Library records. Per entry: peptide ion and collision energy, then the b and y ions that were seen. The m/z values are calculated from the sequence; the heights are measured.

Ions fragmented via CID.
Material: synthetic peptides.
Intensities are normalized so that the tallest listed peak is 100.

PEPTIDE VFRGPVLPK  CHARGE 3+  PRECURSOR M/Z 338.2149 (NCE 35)
147.11  4.0 <y1>, 179.13  1.0 <y3^2>, 244.17  11.0 <y2>, 247.14  4.0 <b2>, 277.19  2.0 <y5^2>, 279.16  4.0 <b5^2>, 305.70  1.0 <y6^2>, 328.70  20.0 <b6^2>, 357.25  12.0 <y3>, 383.75  36.0 <y7^2>
385.24  5.0 <b7^2>, 433.77  2.0 <b8^2>, 456.32  6.0 <y4>, 457.28  100.0 <y8^2>, 460.27  2.0 <b4>, 557.32  3.0 <b5>, 656.39  2.0 <b6>

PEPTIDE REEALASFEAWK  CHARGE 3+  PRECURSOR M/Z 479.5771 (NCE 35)
147.11  4.0 <y1>, 300.16  24.0 <b5^2>, 333.19  16.0 <y2>, 335.68  68.0 <b6^2>, 340.67  16.0 <y5^2>, 379.20  48.0 <b7^2>, 384.19  76.0 <y6^2>, 404.23  24.0 <y3>, 415.19  12.0 <b3>, 419.71  88.0 <y7^2>
452.73  8.0 <b8^2>, 486.23  56.0 <b4>, 517.25  24.0 <b9^2>, 533.27  40.0 <y4>, 552.77  32.0 <b10^2>, 599.31  100.0 <b5>, 645.81  44.0 <b11^2>, 670.35  52.0 <b6>, 680.34  40.0 <y5>, 757.38  8.0 <b7>
767.37  76.0 <y6>, 838.41  32.0 <y7>

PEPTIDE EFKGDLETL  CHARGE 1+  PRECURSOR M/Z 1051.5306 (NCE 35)
405.21  4.0 <b3>, 462.23  8.0 <b4>, 577.26  26.0 <b5>, 647.32  12.0 <y6>, 690.35  49.0 <b6>, 775.42  100.0 <y7>, 819.39  78.0 <b7>, 920.44  76.0 <b8>, 922.49  51.0 <y8>

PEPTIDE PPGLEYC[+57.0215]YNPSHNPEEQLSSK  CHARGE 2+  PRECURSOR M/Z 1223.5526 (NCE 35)
365.22  3.0 <b4>, 434.26  3.0 <y4>, 494.26  12.0 <b5>, 562.32  8.0 <y5>, 657.32  7.0 <b6>, 691.36  16.0 <y6>, 708.31  2.0 <b12^2>, 765.33  8.0 <b13^2>, 815.38  2.0 <y14^2>, 817.35  6.0 <b7>
820.40  4.0 <y7>, 878.38  5.0 <b15^2>, 895.39  2.0 <y15^2>, 917.46  83.0 <y8>, 942.90  10.0 <b16^2>, 976.93  3.0 <y16^2>, 980.42  16.0 <b8>, 1006.93  28.0 <b17^2>, 1031.50  48.0 <y9>, 1041.45  11.0 <y17^2>
1063.47  14.0 <b18^2>, 1094.46  59.0 <b9>, 1097.99  11.0 <y18^2>, 1106.98  12.0 <b19^2>, 1126.50  54.0 <y19^2>, 1150.50  13.0 <b20^2>, 1168.56  24.0 <y10>, 1175.03  27.0 <y20^2>, 1191.51  15.0 <b10>, 1255.59  6.0 <y11>
1278.55  7.0 <b11>, 1352.64  91.0 <y12>, 1415.60  59.0 <b12>, 1466.69  22.0 <y13>, 1529.65  100.0 <b13>, 1626.70  3.0 <b14>, 1629.75  9.0 <y14>, 1755.74  14.0 <b15>, 1789.78  25.0 <y15>, 1884.79  20.0 <b16>
1952.84  12.0 <y16>

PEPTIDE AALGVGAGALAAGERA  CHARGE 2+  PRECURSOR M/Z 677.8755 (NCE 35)
256.17  1.6 <b3>, 313.19  6.2 <b4>, 412.26  29.7 <b5>, 469.28  7.8 <b6>, 503.26  71.9 <y5>, 521.79  15.6 <y12^2>, 540.31  20.3 <b7>, 550.30  9.4 <y13^2>, 574.29  51.6 <y6>, 606.84  31.2 <y14^2>
633.35  100.0 <b15^2>, 642.36  9.4 <y15^2>, 668.37  51.6 <b9>, 687.38  29.7 <y7>, 758.42  15.6 <y8>, 781.46  34.4 <b10>, 815.44  48.4 <y9>, 852.49  51.6 <b11>, 886.47  18.8 <y10>, 943.50  95.3 <y11>
1042.56  6.2 <y12>, 1099.59  9.4 <y13>

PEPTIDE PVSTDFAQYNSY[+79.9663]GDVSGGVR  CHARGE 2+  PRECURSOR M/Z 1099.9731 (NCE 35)
331.21  1.0 <y3>, 385.21  2.0 <b4>, 388.23  12.0 <y4>, 475.26  36.0 <y5>, 500.24  27.0 <b5>, 574.33  41.0 <y6>, 647.30  11.0 <b6>, 689.36  8.0 <y7>, 718.34  11.0 <b7>, 746.38  42.0 <y8>
776.83  2.0 <y14^2>, 846.40  21.0 <b8>, 850.36  3.0 <y15^2>, 907.87  2.0 <y16^2>, 958.40  5.0 <y17^2>, 989.41  24.0 <y9>, 1001.91  22.0 <y18^2>, 1009.46  27.0 <b9>, 1051.45  29.0 <y19^2>, 1076.44  52.0 <y10>
1123.51  11.0 <b10>, 1190.48  82.0 <y11>, 1210.54  5.0 <b11>, 1353.55  100.0 <y12>, 1453.57  6.0 <b12>, 1481.61  5.0 <y13>, 1510.59  3.0 <b13>, 1552.64  43.0 <y14>, 1625.62  19.0 <b14>, 1699.71  33.0 <y15>
1724.68  13.0 <b15>, 1811.72  3.0 <b16>, 1814.74  9.0 <y16>, 1868.74  1.0 <b17>, 1915.79  5.0 <y17>

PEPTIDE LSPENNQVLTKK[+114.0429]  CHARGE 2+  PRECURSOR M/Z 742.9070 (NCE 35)
261.16  4.0 <y1>, 389.25  5.0 <y2>, 490.30  9.0 <y3>, 603.38  9.0 <y4>, 642.85  100.0 <y10^2>, 686.36  13.0 <y11^2>, 702.45  4.0 <y5>, 830.51  2.0 <y6>, 882.43  2.0 <b8>, 944.55  2.0 <y7>
995.52  2.0 <b9>, 1058.60  3.0 <y8>, 1096.56  1.0 <b10>, 1224.66  3.0 <b11>, 1284.69  1.0 <y10>

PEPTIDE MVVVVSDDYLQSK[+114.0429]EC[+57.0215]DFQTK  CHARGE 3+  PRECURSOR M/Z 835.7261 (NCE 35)
330.18  13.0 <b3>, 429.25  12.0 <b4>, 523.29  2.0 <y4>, 528.32  7.0 <b5>, 585.27  1.0 <y8^2>, 615.35  3.0 <b6>, 628.78  6.0 <y9^2>, 638.31  2.0 <y5>, 692.81  3.0 <y10^2>, 730.38  1.0 <b7>
749.35  3.0 <y11^2>, 798.35  4.0 <y6>, 888.40  5.0 <y13^2>, 927.39  4.0 <y7>, 945.91  22.0 <y14^2>, 989.43  45.0 <y15^2>, 991.95  1.0 <b16^2>, 1038.96  41.0 <y16^2>, 1088.50  35.0 <y17^2>, 1121.55  1.0 <b10>
1129.51  4.0 <b18^2>, 1138.03  100.0 <y18^2>, 1187.57  5.0 <y19^2>, 1249.61  1.0 <b11>, 1256.56  2.0 <y9>

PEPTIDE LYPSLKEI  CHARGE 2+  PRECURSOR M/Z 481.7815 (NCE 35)
261.14  22.7 <y2>, 277.15  32.0 <b2>, 343.71  40.2 <y6^2>, 351.71  9.3 <b6^2>, 374.21  9.3 <b3>, 389.24  2.1 <y3>, 416.23  18.6 <b7^2>, 425.24  44.3 <y7^2>, 461.24  7.2 <b4>, 574.32  4.1 <b5>
589.36  27.8 <y5>, 686.41  100.0 <y6>, 702.42  58.7 <b6>, 831.46  18.6 <b7>, 849.47  5.2 <y7>

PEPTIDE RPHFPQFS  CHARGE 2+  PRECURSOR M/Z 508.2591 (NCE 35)
253.12  10.0 <y2>, 254.16  96.0 <b2>, 381.18  2.0 <y3>, 382.20  45.0 <b6^2>, 391.22  9.0 <b3>, 430.21  7.0 <y7^2>, 455.74  97.0 <b7^2>, 478.23  43.0 <y4>, 538.29  48.0 <b4>, 625.30  20.0 <y5>
635.34  2.0 <b5>, 762.36  100.0 <y6>, 763.40  63.0 <b6>

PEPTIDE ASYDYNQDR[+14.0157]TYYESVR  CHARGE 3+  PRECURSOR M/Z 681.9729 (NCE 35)
327.17  1.0 <y5^2>, 361.22  3.0 <y3>, 437.17  5.0 <b4>, 490.26  7.0 <y4>, 544.28  8.0 <y8^2>, 564.24  3.0 <b9^2>, 600.23  4.0 <b5>, 601.79  13.0 <y9^2>, 614.77  6.0 <b10^2>, 653.33  31.0 <y5>
665.82  7.0 <y10^2>, 696.30  5.0 <b11^2>, 714.27  2.0 <b6>, 722.84  37.0 <y11^2>, 777.83  4.0 <b12^2>, 804.38  54.0 <y12^2>, 816.39  7.0 <y6>, 842.33  4.0 <b7>, 861.89  48.0 <y13^2>, 917.44  6.0 <y7>
935.40  2.0 <b15^2>, 943.42  100.0 <y14^2>, 957.36  1.0 <b8>, 986.94  11.0 <y15^2>

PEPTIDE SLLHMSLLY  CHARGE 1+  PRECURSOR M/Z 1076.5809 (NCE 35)
451.27  6.0 <b4>, 582.31  17.0 <b5>, 626.32  1.0 <y5>, 669.34  13.0 <b6>, 763.38  9.0 <y6>, 782.42  44.0 <b7>, 876.46  5.0 <y7>, 895.51  100.0 <b8>